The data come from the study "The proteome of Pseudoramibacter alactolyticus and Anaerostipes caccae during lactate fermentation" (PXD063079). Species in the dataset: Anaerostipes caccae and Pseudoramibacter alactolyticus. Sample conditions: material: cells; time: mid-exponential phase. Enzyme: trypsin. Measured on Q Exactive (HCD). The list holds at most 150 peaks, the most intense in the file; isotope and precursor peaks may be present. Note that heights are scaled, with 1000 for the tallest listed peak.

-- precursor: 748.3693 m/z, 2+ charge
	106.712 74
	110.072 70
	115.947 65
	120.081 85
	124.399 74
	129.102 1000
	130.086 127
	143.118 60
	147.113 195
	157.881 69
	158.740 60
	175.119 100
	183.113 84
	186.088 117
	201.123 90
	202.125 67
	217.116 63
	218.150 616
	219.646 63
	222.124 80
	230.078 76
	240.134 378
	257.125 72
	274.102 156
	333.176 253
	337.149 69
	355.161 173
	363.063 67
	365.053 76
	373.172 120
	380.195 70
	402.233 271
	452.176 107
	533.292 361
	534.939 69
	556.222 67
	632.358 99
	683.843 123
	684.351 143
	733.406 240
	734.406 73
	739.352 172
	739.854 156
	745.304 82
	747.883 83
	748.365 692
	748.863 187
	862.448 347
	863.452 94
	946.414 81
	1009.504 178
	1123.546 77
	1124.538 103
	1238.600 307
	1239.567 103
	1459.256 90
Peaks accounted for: 147.113 -> y1+; 218.150 -> y2+; 333.176 -> y3+; 533.292 -> y5+; 632.358 -> y6+; 733.406 -> y7+; 862.448 -> y8+; 1009.504 -> y9+; 1123.546 -> y10+; 1238.600 -> y11+; 683.843 -> y12++; 373.172 -> b3+; 129.102 -> y1-H2O+; 130.086 -> y1-NH3+; 201.123 -> y2-NH3+; 240.134 -> b2-H2O+; 355.161 -> b3-H2O+; 745.304 -> b6-H2O+; 946.414 -> b8-NH3+; 739.352 -> precursor-H2O++; 748.365 -> precursor++; 230.078 -> int(DN); 120.081 -> imm. F; 684.351 -> y12++ isotope; 734.406 -> y7+ isotope; 739.854 -> precursor-H2O++ isotope; 748.863 -> precursor++ isotope; 863.452 -> y8+ isotope
Ranked matches:
1. EKDNFETVTVDAK | 0.99
Modified residues: none | Backbone bonds with an ion: 11 of 12 | Protein: Large ribosomal subunit protein bL17 (rplQ, B0MGW5) | Protein positions: 55-67 | Species: Anaerostipes caccae | Observed mass: 1494.724 Da | Residues whose order the peaks leave open: T9-V10